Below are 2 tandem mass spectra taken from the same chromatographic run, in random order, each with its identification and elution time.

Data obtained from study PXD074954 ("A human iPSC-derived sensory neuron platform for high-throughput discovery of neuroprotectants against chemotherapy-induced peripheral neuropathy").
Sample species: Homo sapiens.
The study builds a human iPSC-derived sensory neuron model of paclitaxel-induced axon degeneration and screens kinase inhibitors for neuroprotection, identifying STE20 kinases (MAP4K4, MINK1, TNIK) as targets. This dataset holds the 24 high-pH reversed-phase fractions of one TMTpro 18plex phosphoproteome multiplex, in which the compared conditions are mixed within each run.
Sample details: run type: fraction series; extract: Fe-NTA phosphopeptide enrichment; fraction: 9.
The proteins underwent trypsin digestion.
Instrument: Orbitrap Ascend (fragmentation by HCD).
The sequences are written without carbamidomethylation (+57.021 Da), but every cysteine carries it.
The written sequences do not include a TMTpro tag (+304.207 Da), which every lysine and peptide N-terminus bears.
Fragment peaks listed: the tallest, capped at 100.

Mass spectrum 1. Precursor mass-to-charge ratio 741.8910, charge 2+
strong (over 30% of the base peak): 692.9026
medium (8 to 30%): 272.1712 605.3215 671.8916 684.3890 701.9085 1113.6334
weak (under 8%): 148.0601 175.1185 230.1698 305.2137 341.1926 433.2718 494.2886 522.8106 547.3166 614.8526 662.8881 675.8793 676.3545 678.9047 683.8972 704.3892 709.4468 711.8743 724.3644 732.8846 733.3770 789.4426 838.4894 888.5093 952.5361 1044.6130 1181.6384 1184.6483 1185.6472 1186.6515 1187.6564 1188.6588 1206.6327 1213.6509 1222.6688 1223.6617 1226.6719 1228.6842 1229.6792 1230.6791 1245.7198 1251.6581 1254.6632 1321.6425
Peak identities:
- y1, 175.1185
- y2, 272.1712
- b1, 433.2718
- b2, 547.3166
- b3, 676.3545
- b4, 789.4426
- b5, 888.5093
- b6, 1044.6130
- b6²⁺, 522.8106
- y3-H3PO4, 341.1926
- y6-H3PO4, 709.4468
- y7-H3PO4, 838.4894
- y8-H3PO4, 952.5361
- b7-H3PO4, 1113.6334
- precursor-H3PO4²⁺, 692.9026
- precursor-H2O²⁺, 732.8846
- precursor-NH3²⁺, 733.3770
- intact tag, 305.2137
Putative peptide: QNEIVRS(ph)PR 99%
Eluted at 48.1 min

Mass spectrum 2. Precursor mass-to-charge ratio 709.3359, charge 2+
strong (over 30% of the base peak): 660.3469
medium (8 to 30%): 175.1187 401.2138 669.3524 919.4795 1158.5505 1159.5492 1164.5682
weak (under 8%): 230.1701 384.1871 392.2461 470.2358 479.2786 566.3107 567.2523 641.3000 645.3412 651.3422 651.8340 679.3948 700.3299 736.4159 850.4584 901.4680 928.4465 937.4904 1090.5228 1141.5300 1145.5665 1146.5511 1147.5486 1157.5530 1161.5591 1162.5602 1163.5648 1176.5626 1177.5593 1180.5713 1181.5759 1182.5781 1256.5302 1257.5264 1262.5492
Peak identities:
- y1, 175.1187
- y3, 401.2138
- b1, 392.2461
- b2, 479.2786
- b3, 566.3107
- b4, 679.3948
- b5, 736.4159
- b6, 850.4584
- y3-NH3, 384.1871
- y4-H3PO4, 470.2358
- y6-H3PO4, 641.3000
- y9-H3PO4, 928.4465
- b7-H3PO4, 919.4795
- b9-H3PO4, 1145.5665
- precursor-H3PO4²⁺, 660.3469
- precursor-H2O²⁺, 700.3299
Putative peptide: SSSLGNS(ph)PER 99%
Eluted at 28.2 min